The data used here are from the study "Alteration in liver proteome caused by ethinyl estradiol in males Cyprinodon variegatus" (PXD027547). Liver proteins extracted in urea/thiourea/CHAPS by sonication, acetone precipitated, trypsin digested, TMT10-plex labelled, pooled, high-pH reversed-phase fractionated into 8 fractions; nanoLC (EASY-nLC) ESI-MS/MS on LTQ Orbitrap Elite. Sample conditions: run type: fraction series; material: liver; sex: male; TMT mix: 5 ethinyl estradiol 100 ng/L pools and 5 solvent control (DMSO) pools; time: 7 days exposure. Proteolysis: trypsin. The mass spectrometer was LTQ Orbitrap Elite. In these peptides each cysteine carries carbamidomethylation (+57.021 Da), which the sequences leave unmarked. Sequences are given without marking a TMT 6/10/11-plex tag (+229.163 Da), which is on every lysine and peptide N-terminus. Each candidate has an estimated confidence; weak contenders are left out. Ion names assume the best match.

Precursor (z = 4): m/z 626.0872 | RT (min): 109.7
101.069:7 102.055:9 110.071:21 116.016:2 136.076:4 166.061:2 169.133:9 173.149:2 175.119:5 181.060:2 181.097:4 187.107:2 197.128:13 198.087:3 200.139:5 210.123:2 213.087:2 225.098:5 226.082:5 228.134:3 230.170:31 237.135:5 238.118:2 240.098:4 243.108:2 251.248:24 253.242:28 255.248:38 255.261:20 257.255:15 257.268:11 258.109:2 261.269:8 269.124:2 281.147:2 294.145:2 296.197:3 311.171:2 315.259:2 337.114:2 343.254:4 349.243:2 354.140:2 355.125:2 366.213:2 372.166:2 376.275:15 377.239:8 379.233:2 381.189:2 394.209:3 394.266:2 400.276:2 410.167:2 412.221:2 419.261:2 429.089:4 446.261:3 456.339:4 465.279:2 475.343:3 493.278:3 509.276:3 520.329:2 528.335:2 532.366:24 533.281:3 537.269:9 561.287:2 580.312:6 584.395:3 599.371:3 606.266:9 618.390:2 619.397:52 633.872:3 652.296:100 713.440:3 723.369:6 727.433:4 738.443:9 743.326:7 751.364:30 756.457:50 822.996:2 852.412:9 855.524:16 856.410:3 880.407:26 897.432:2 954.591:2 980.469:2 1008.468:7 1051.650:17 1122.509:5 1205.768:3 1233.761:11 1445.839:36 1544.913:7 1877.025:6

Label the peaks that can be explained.
y1 at 376.28, y2 at 475.34, y3 at 532.37, y4 at 619.40, y5 at 756.46, y6 at 855.52, y7 at 954.59, y8 at 1051.65, y11++ at 633.87, b1 at 377.24, b2 at 537.27, b3 at 652.30, b4 at 751.36, b5 at 880.41, b6 at 1008.47, b7 at 1122.51, y5-H2O at 738.44, y6-H2O++ at 419.26, a1 at 349.24, a2 at 509.28, a4 at 723.37, a5 at 852.41, a6 at 980.47, internal-PV-CO at 169.13, internal-PV at 197.13, internal-NL-CO at 200.14, internal-HS at 225.10, internal-NL at 228.13, internal-VH at 237.14, internal-EQ-H2O at 240.10, internal-QN at 243.11, internal-EQ at 258.11, internal-PVV at 296.20, internal-VHSG at 381.19, imm. Q at 101.07, imm. E at 102.06, imm. H at 110.07, tag ion at 230.17

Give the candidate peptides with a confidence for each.
FCDVEQNLGGTPVVHSGVK
Confidence in the match: firm

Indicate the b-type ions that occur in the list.
b1, b2, b3, b4, b5, b6 and b7.

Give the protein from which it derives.
Uricase (A0A3Q2CAG1), residues 117 to 135 (shared; other genes: 1).

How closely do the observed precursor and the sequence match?
The theoretical value, m/z 626.0860, yields a relative error of +1.9 ppm.